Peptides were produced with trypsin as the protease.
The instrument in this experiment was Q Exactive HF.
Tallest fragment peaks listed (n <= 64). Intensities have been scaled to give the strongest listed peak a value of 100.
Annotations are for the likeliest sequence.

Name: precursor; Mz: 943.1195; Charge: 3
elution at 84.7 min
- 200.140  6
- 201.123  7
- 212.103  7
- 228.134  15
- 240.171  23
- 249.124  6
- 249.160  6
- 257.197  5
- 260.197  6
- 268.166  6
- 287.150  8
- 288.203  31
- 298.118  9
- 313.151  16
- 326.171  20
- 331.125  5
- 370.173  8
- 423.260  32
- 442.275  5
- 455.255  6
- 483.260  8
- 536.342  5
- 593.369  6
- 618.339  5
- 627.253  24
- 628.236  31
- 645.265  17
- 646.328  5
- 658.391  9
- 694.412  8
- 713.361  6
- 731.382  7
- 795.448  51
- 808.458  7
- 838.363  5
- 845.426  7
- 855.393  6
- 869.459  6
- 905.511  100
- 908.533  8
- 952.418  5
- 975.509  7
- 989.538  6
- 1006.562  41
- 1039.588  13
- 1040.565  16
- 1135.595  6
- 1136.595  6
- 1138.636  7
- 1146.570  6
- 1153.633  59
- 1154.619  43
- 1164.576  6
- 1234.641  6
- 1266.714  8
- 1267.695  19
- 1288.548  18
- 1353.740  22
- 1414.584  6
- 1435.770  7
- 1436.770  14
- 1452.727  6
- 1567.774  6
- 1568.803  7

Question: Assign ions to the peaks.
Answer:
201.123	int. SL
212.103	int. PN
249.124	int. FT
260.197	y2
287.150	a2
298.118	b2-NH3
313.151	int. TPN
326.171	int. PID
331.125	int. SNE
370.173	int. PNTG
423.260	y3
483.260	int. PNTGI
536.342	y4
593.369	y5
627.253	b5-H2O
628.236	b5-NH3
645.265	b5
694.412	y6
808.458	y7
838.363	b7-NH3
855.393	b7
905.511	y8
952.418	b8-H2O
989.538	y9-NH3
1006.562	y9
1135.595	y10-H2O
1136.595	y10-NH3
1153.633	y10
1266.714	y11
1288.548	b11
1353.740	y12

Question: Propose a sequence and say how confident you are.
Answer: QWSNEPIDC[Carbamidomethyl]TGWSLFTPNTGIYLK
Posterior probability: 0.99

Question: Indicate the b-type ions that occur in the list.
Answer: b5, b7 and b11.